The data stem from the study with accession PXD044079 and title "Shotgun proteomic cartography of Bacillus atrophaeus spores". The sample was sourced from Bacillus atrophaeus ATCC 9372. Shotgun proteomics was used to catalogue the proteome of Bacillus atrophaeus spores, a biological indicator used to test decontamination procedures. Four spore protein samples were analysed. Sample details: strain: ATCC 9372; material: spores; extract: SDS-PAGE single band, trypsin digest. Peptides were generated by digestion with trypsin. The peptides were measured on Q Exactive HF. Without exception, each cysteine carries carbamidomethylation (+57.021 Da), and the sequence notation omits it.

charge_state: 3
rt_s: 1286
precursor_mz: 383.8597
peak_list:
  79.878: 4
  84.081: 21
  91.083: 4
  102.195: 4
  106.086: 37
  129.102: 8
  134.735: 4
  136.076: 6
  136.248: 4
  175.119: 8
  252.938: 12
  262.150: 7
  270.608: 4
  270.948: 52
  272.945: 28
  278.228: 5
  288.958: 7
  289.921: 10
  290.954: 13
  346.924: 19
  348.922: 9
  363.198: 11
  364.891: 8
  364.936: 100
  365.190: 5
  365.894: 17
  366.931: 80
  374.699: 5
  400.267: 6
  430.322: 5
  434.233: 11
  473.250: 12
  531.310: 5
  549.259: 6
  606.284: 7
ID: KSWAAGDATSR
Probability: 0.90
Molecular formula: C48H76N16O17 | Calculated mass: 1148.5574 Da | Bonds covered: 7 of 10 | Source protein: 2-methylcitrate dehydratase (prpD, A0ABM5LYS3) | Position in protein: 219-229 | Species: Bacillus atrophaeus | Order not shown by the fragments: K1-A4
Matched peaks: 175.119 is y1, 262.150 is y2, 363.198 is y3, 434.233 is y4, 549.259 is y5, 606.284 is y6, 473.250 is b4, 84.081 is immonium K-17